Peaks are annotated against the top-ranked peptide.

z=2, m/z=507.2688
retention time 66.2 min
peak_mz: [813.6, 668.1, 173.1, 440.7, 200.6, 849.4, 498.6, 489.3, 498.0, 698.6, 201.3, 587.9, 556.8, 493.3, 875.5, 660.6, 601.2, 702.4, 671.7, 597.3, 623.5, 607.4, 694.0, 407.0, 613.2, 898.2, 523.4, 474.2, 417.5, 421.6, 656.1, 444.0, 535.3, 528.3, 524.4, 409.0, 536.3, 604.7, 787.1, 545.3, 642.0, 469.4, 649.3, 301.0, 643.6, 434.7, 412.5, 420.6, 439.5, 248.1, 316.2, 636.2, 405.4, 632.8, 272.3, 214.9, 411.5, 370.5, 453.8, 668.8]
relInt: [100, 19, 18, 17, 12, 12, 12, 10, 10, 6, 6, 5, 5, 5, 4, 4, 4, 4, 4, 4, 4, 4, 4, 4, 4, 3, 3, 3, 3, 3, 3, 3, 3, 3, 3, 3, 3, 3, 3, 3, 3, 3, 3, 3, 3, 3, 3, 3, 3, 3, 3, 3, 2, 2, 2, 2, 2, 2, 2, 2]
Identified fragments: 698.6 = y6; 813.6 = y7; 201.3 = b2; 316.2 = b3; 607.4 = b6; 849.4 = b8-H2O; 173.1 = a2; 498.6 = precursor-H2O^2+
Top candidate: VTDYGAFIK
Estimated confidence: 70%
Also possible: none of these (30%)
Measured neutral mass: 1012.523 Da

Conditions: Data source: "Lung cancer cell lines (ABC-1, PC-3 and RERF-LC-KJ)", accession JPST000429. The sample analysed here came from Homo sapiens. Sample conditions: strain: PC-3; material: cells; health: lung adenocarcinoma. The digestion used trypsin. Mass spectrometer: LTQ Orbitrap. Fragmentation method: CID. Fragment m/z values are accurate only to about 0.5.